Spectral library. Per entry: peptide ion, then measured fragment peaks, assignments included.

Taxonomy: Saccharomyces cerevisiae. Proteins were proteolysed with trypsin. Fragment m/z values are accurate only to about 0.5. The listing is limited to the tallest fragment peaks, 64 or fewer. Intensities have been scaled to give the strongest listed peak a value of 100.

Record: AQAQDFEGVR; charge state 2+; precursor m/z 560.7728
'200.1' '9' b2
'253.2' '5' b3-H2O
'258.2' '5'
'271.2' '13' b3
'288.2' '7'
'331.2' '22' y3
'356.2' '6'
'364.2' '11'
'371.2' '5' a4
'398.2' '6'
'403.3' '5'
'412.3' '5'
'416.2' '5'
'416.7' '9' y7-H2O^2
'425.8' '5' y7^2
'426.2' '6'
'432.8' '6'
'451.7' '6'
'452.3' '5'
'452.7' '5'
'458.3' '7'
'460.3' '21' y4
'461.3' '15'
'495.8' '7'
'496.2' '5' b5-H2O
'497.2' '8' b5-NH3
'499.3' '6'
'514.3' '7' b5
'516.3' '10' y9-H2O^2
'519.3' '5'
'521.8' '5'
'525.3' '7' y9^2
'525.8' '12'
'529.8' '5'
'543.3' '15'
'551.3' '6'
'552.3' '29'
'552.8' '8'
'596.4' '24'
'607.4' '65' y5
'608.1' '5'
'608.4' '5'
'609.3' '6'
'622.3' '10'
'669.3' '6'
'684.3' '5'
'704.4' '5' y6-H2O
'713.4' '5'
'722.4' '73' y6
'723.4' '33' y6 isotope
'724.4' '16'
'833.4' '6'
'833.4' '20' y7-NH3
'850.4' '52' y7
'851.4' '21' y7 isotope
'886.4' '5'
'904.5' '20' y8-NH3
'905.5' '10' y8-NH3 isotope
'921.5' '100' y8
'922.5' '55' y8 isotope
'923.5' '16'
'929.4' '5' b9-NH3
'1032.5' '24' y9-NH3
'1033.5' '11' y9-NH3 isotope
Probability: 99%

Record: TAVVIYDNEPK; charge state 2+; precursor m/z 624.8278
'227.2' '5' y2-NH3
'254.2' '3' b3-H2O
'267.2' '3'
'272.2' '39' b3
'273.2' '5'
'309.2' '5'
'339.3' '3'
'340.3' '3'
'342.1' '6'
'343.3' '6' a4
'344.3' '3'
'355.2' '3' y3-H2O
'359.2' '3'
'365.2' '3'
'371.3' '16' b4
'372.3' '6' b4 isotope
'385.3' '9'
'387.2' '3'
'392.2' '3'
'393.2' '4'
'395.3' '4'
'439.8' '4' y7^2
'440.3' '3'
'456.4' '5' a5
'461.7' '4'
'471.3' '3'
'478.2' '4'
'487.3' '10' y4
'488.3' '8'
'489.3' '3'
'490.3' '3'
'499.9' '3'
'506.3' '3'
'515.3' '3'
'522.2' '10'
'528.3' '4'
'530.3' '3'
'538.8' '3' y9^2
'569.3' '3'
'602.3' '34' y5
'603.3' '3' y5 isotope
'603.3' '5'
'616.4' '10'
'621.3' '3'
'635.3' '6'
'667.4' '3'
'735.4' '3'
'747.4' '3' y6-H2O
'748.4' '3' y6-NH3
'765.4' '100' y6
'766.4' '29' y6 isotope
'878.5' '71' y7
'878.5' '3'
'879.5' '52'
'879.5' '3'
'880.5' '3'
'880.5' '5'
'881.5' '3'
'977.5' '26' y8
'978.5' '36'
'979.5' '4'
'1005.5' '3' b9
'1076.6' '11' y9
'1077.6' '5' y9 isotope
Probability: 99%

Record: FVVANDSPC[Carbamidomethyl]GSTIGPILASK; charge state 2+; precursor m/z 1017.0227
'229.2' '10' b2-H2O
'248.2' '9'
'287.3' '6' y3-H2O
'305.2' '21' y3
'306.2' '6'
'324.3' '6'
'338.2' '8'
'346.3' '15' b3
'387.2' '6'
'388.2' '7'
'400.2' '12' y4-H2O or b4-NH3
'413.3' '8'
'417.3' '6'
'417.3' '12' b4
'418.3' '47' y4
'419.3' '7' y4 isotope
'432.3' '12'
'459.3' '6'
'487.2' '10'
'518.3' '9'
'531.3' '29' b5 or y5
'532.3' '6'
'580.3' '7'
'600.4' '6'
'617.3' '8'
'628.4' '21' y6
'646.4' '22' b6
'648.4' '6'
'650.9' '7' y13^2
'685.5' '100' y7
'686.5' '44' y7 isotope
'687.5' '12'
'688.4' '6'
'694.9' '8'
'715.4' '12' b7-H2O
'716.4' '12' b7-NH3
'717.4' '7' b7-NH3 isotope
'733.4' '58' b7
'734.4' '15' b7 isotope
'790.9' '7'
'798.5' '13' y8
'799.6' '9'
'835.9' '8'
'839.0' '7'
'844.5' '51' y17^2
'845.0' '28'
'845.5' '8'
'847.4' '6'
'859.0' '6'
'866.5' '8'
'894.0' '18' y18^2
'895.5' '6'
'899.6' '11' y9
'900.6' '7' y9 isotope
'1008.0' '6'
'1008.1' '7' precursor-H2O^2
'1008.5' '9'
'1009.1' '35'
'1009.6' '6'
'1010.1' '6'
'1019.0' '8'
'1019.1' '12'
'1235.6' '7' b12
'1330.7' '7' b13-H2O
Probability: 99%

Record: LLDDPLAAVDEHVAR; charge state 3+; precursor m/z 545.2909
'199.2' '5' a2
'227.2' '5' b2
'269.1' '6'
'314.2' '6' a3
'328.2' '15'
'344.2' '7'
'345.3' '10' y3
'353.3' '8'
'355.3' '5'
'356.2' '14'
'423.2' '9'
'441.2' '26'
'448.8' '12' y8^2
'453.3' '6'
'455.3' '5'
'457.3' '11' b4
'468.3' '8'
'472.3' '8'
'482.3' '28' y4
'483.3' '15'
'484.3' '10'
'484.8' '24'
'485.3' '6'
'494.3' '10'
'512.3' '29' b10^2
'526.3' '6' a5
'537.8' '6'
'540.8' '12' y10^2
'554.3' '17' b5
'580.8' '9'
'581.4' '6'
'583.3' '10'
'589.4' '100' y11^2
'589.9' '36'
'590.4' '9'
'611.4' '34' y5
'625.4' '9'
'646.9' '24' y12^2
'647.4' '16'
'651.3' '5'
'668.4' '8'
'695.9' '6'
'696.4' '8'
'704.4' '32' y13^2
'704.9' '27'
'705.4' '6'
'709.4' '6' y6-NH3
'713.5' '6'
'723.4' '5'
'726.4' '6'
'726.4' '63' y6
'727.4' '36' y6 isotope
'738.4' '7' b7
'760.9' '5' y14^2
'761.4' '15'
'825.5' '84' y7
'826.4' '10' y7 isotope
'826.5' '9'
'896.5' '65' y8
'897.5' '29' y8 isotope
'952.5' '5'
'967.5' '67' y9
'968.5' '39' y9 isotope
'969.5' '9'
Probability: 99%